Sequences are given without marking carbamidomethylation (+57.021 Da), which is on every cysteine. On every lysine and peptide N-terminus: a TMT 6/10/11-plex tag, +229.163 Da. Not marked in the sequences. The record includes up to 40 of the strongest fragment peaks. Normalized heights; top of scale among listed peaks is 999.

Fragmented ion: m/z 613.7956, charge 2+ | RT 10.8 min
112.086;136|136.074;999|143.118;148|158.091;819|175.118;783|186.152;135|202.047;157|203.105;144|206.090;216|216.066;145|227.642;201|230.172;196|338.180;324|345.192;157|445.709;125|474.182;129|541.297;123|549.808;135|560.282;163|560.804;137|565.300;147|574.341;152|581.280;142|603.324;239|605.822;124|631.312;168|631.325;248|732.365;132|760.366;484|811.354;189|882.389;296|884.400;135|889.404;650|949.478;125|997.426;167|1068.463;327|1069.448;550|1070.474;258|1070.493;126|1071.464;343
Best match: DASGAEEYR
Match confidence: 0.99
Other candidates: none
Modifications: only the fixed ones | Precursor error: -0.9 ppm | Explained intensity: 54% | Bond coverage: 7 of 8 | Protein: CS domain-containing protein (HaLaN_05924, A0A699YK29) | Observed mass: 1225.577 Da | Residues whose order the peaks leave open: S3-G4
Peaks accounted for: y1 175.118; y2 338.180; y7 811.354; y8 882.389; b1 345.192; b4 560.282; b5 631.325; b6 760.366; b7 889.404; y1-NH3 158.091; a5 603.324; a6 732.365; imm R-NH3 112.086; imm Y 136.074

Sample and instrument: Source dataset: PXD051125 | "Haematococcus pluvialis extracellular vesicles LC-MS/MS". Sample conditions: organism: Haematococcus pluvialis; material: extracellular vesicles from culture medium; treatment: high light (350 µmol/m2/s) and sodium acetate (45 mM) stress; extract: exosome protein extraction kit, tryptic peptides; method: TMT labelling, HPLC fractionation, LC-MS/MS. The enzyme used for digestion was trypsin.